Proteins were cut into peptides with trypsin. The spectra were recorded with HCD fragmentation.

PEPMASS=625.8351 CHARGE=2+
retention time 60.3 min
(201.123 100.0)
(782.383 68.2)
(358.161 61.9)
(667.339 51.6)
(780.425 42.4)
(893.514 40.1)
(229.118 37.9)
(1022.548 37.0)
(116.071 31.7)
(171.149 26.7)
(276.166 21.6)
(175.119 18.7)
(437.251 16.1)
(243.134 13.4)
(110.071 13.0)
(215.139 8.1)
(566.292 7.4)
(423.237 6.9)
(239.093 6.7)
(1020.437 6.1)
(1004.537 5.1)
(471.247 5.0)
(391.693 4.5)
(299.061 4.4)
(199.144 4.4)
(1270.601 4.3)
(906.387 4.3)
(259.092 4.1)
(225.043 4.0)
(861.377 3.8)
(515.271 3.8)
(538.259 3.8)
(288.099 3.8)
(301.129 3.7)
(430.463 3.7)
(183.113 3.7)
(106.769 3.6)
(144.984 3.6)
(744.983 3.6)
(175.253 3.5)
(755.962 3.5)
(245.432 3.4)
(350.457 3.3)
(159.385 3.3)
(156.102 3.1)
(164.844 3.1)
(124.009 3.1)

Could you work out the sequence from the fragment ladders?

Neutral mass 1249.656 Da (precursor m/z 625.8351, 2+).

Start at 19.018 (water plus a proton) and follow the y series from the C-terminus:
y1 175.119: +156.101 = R
y3 437.251: +262.132 = a gap, perhaps V + Y
y4 566.292: +129.041 = E
y5 667.339: +101.047 = T
y6 780.425: +113.086 = L/I
y7 893.514: +113.089 = L/I
y8 1022.548: +129.034 = E
Delta mass, final y ion to intact peptide (MH+): 228.11 = a gap, perhaps D + L/I, or E + V

b series read N-terminus first; origin at a proton (1.007):
b2 229.118: +228.111 = a gap, perhaps D + L/I, or E + V, or M + P
b3 358.161: +129.043 = E
b4 471.247: +113.086 = L/I

That gives [228.111]ELLTE[262.132]R; these steps do not settle the rest. L = Leu or Ile.

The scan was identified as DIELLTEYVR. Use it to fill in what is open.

- DI: calculated 228.111, observed 228.111
- YV: calculated 262.132, observed 262.132
The peptide's calculated mass is 1249.655 Da.

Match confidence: high, 99%
Fragment ions: 175.12 y_1 +R, 437.25 y_3 +YV, 566.29 y_4 +E, 667.34 y_5 +T, 780.43 y_6 +L, 893.51 y_7 +L, 1022.55 y_8 +E, 229.12 b_2 +DI, 358.16 b_3 +E, 471.25 b_4 +L, 1004.54 y_8-H2O, 201.12 a_2, 215.14 int. LT, 243.13 int. IE